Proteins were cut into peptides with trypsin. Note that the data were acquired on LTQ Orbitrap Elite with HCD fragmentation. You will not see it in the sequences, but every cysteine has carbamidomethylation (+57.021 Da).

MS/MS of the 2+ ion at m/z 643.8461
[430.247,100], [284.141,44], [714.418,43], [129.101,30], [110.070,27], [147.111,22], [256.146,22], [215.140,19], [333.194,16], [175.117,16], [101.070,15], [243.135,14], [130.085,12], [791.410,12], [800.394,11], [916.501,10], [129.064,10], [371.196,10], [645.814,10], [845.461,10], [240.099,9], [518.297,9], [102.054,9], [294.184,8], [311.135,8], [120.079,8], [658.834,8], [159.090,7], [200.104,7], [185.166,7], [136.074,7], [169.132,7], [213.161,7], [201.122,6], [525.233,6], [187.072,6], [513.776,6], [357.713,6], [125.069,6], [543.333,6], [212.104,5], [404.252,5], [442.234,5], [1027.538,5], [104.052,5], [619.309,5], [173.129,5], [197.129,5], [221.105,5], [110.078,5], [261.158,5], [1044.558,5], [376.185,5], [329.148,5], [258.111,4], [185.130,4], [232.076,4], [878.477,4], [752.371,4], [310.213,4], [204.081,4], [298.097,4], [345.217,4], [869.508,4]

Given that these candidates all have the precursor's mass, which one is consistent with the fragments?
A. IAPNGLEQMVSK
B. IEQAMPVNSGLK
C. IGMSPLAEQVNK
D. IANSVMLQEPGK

It is B, IEQAMPVNSGLK.

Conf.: confident, 99%
What each peak is:
104.052	immonium M
130.085	y1-NH3
147.111	y1
215.140	a2
243.135	b2
311.135	internal EQA-H2O
329.148	internal EQA
357.713	y7^2
371.196	b3
404.252	y4
442.234	b4
513.776	y10-H2O^2
518.297	y5
714.418	y7
752.371	b7-NH3
845.461	y8
916.501	y9
1027.538	y10-NH3
1044.558	y10